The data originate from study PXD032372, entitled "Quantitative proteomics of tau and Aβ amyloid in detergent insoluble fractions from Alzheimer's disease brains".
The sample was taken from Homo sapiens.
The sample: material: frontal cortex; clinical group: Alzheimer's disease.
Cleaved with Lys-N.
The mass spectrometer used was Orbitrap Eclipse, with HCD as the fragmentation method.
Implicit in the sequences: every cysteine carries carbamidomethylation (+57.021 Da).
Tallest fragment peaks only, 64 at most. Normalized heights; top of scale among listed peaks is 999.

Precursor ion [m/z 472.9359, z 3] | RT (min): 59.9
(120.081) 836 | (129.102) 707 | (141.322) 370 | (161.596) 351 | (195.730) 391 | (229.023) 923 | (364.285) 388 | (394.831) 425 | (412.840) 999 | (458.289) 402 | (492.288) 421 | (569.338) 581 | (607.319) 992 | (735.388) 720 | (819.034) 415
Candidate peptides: {"KQIAQLQDFVRA": 0.90}
Modifications: none
Mass error: -1.9 ppm
Bonds covered: 4 of 11
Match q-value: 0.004
Source protein: Syntaxin-5 (STX5, Q13190)
Protein's organism: Homo sapiens
Stretches of unproven order: K1-Q5, F9-A12
Annotation: y5 (607.319) | b2-18^2+ (120.081) | y6 (735.388) | b5 (569.338) | y4 (492.288)